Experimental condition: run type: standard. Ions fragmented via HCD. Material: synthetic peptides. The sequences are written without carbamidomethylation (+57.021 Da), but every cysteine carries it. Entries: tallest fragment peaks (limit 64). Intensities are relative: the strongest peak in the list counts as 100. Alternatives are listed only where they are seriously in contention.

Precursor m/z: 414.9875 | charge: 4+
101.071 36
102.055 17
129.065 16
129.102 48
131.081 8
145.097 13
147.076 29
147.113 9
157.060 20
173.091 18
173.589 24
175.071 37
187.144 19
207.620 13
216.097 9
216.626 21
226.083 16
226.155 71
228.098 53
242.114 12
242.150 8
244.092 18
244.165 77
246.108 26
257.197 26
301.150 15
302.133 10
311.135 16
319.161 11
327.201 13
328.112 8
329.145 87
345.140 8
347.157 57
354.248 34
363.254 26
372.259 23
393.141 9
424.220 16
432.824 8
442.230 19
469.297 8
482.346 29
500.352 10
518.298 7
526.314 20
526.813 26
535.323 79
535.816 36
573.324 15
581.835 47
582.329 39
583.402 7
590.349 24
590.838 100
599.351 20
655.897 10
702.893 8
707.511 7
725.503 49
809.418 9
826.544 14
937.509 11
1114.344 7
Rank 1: SSATIQNETPKKKPK (99%)
Elemental formula: C71H125N21O24
Bond coverage: 11 of 14
Neutral mass: 1655.921 Da
Peaks accounted for: 101.071 = imm Q; 102.055 = imm E; 129.102 = y1-H2O+; 145.097 = internal AT-CO; 147.076 = a2+; 147.113 = y1+; 157.060 = b2-H2O+; 173.091 = internal AT; 175.071 = b2+; 216.097 = internal NE-CO; 226.083 = internal NE-H2O; 226.155 = y2-H2O+; 228.098 = b3-H2O+; 242.150 = internal IQ; 244.092 = internal NE; 244.165 = y2+; 246.108 = b3+; 257.197 = internal KK; 319.161 = a4+; 327.201 = internal TPK; 329.145 = b4-H2O+; 345.140 = internal NET; 347.157 = b4+; 354.248 = y3-H2O+; 363.254 = y6++; 372.259 = y3+; 442.230 = b5-H2O+; 469.297 = y8-H2O++; 482.346 = y4-H2O+; 500.352 = y4+; 526.314 = y9-H2O++; 526.813 = y9-NH3++; 535.323 = y9++; 590.349 = y10-H2O++; 590.838 = y10-NH3++; 599.351 = y10++; 655.897 = y11++; 725.503 = y6+; 826.544 = y7+